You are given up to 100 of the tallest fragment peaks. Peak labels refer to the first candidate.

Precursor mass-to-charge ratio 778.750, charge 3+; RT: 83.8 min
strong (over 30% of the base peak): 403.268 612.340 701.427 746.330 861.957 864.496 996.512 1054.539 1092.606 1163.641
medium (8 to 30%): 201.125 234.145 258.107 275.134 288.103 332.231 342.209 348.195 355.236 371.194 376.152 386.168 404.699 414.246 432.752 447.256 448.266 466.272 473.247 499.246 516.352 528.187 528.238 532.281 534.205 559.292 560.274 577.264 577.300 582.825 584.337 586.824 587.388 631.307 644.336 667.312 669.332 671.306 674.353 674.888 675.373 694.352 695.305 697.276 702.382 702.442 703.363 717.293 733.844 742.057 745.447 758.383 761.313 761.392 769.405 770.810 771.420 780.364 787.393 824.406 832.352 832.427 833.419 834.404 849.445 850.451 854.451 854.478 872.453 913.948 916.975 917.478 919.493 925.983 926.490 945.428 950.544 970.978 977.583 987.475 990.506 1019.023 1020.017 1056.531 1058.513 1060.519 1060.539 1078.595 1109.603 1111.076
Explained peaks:
- y2, 332.231
- y3, 403.268
- y4, 516.352
- y5, 587.388
- y6, 701.427
- y7, 864.496
- y7(2+), 432.752
- y8, 977.583
- y9, 1092.606
- y10, 1163.641
- y15(2+), 861.957
- y16(2+), 925.983
- y17(2+), 990.506
- y18(2+), 1019.023
- y19(2+), 1054.539
- y19(3+), 703.363
- y20(2+), 1111.076
- b4, 355.236
- b6, 612.340
- b8, 824.406
- b9, 987.475
- b10, 1058.513
- y16-18(2+), 916.975
- y16-17(2+), 917.478
- b5-18, 466.272
- a6, 584.337
- int. AGE, 258.107
- int. YAL, 348.195
- int. LAGE, 371.194
- int. PDY, 376.152
- int. AGEQ, 386.168
- int. PDYAL, 560.274
- int. PDYALA, 631.307
Peptide candidates:
  ILAGEQPDYALADLYNAIAK[+57.0215]K (prob. 0.65)
  ILAGEQPDYALADLYNAIAKK[+57.0215] (prob. 0.10)
  anything else (prob. 0.25)
The site of the modification is ambiguous.

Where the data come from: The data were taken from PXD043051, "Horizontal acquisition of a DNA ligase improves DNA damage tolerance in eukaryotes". The sample derives from Adineta vaga. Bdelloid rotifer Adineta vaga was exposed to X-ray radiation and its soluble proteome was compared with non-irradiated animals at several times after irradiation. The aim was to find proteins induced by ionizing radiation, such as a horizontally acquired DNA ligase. Experimental condition: material: whole animal soluble protein extract. Digestion: trypsin. Instrument = timsTOF Pro.